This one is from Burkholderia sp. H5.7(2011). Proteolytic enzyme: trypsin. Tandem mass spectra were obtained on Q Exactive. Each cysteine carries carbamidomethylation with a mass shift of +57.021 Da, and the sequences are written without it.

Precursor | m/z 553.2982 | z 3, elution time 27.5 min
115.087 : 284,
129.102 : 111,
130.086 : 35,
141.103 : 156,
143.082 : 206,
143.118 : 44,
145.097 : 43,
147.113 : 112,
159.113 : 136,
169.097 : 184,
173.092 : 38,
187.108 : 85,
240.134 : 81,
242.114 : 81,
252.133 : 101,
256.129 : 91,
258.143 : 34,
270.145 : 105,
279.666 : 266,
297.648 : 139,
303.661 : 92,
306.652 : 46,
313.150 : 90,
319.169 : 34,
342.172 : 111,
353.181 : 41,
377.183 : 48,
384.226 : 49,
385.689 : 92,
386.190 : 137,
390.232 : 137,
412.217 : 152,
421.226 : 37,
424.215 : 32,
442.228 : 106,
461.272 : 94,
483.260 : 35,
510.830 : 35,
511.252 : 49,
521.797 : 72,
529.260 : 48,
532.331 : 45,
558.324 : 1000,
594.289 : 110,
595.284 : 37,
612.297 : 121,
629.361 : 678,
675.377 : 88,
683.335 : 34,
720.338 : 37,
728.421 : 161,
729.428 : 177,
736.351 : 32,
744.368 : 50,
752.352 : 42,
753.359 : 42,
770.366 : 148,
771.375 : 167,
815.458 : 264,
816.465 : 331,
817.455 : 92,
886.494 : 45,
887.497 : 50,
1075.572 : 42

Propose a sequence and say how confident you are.
AAPATTASTASVAPASGVK
Probability correct: 0.99

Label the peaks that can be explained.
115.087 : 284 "a2",
129.102 : 111 "y1-H2O",
130.086 : 35 "y1-NH3",
141.103 : 156 "AP-CO internal",
143.082 : 206 "b2",
143.118 : 44 "none",
145.097 : 43 "AT-CO internal",
147.113 : 112 "y1",
159.113 : 136 "none",
169.097 : 184 "AP internal",
173.092 : 38 "AT internal",
187.108 : 85 "y4-NH3++",
240.134 : 81 "b3",
242.114 : 81 "none",
252.133 : 101 "PAT-H2O internal",
256.129 : 91 "PAS internal",
258.143 : 34 "ASV internal",
270.145 : 105 "PAT internal",
279.666 : 266 "y6++",
297.648 : 139 "none",
303.661 : 92 "none",
306.652 : 46 "none",
313.150 : 90 "PASG internal",
319.169 : 34 "none",
342.172 : 111 "none",
353.181 : 41 "none",
377.183 : 48 "none",
384.226 : 49 "a5",
385.689 : 92 "none",
386.190 : 137 "none",
390.232 : 137 "y4",
412.217 : 152 "b5",
421.226 : 37 "none",
424.215 : 32 "none",
442.228 : 106 "PATTA internal",
461.272 : 94 "y5",
483.260 : 35 "none",
510.830 : 35 "none",
511.252 : 49 "none",
521.797 : 72 "none",
529.260 : 48 "PATTAS internal",
532.331 : 45 "none",
558.324 : 1000 "y6",
594.289 : 110 "none",
595.284 : 37 "none",
612.297 : 121 "none",
629.361 : 678 "y7",
675.377 : 88 "none",
683.335 : 34 "none",
720.338 : 37 "none",
728.421 : 161 "y8",
729.428 : 177 "none",
736.351 : 32 "none",
744.368 : 50 "none",
752.352 : 42 "none",
753.359 : 42 "none",
770.366 : 148 "none",
771.375 : 167 "none",
815.458 : 264 "y9",
816.465 : 331 "none",
817.455 : 92 "none",
886.494 : 45 "y10",
887.497 : 50 "y10 isotope",
1075.572 : 42 "none"

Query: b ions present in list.
b2, b3 and b5.

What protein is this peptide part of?
Histone H1 (hctB, A0A1Z3YNU5, Burkholderia cepacia), residues 187 to 205 (other genes whose proteins hold it: 12).

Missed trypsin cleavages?
No.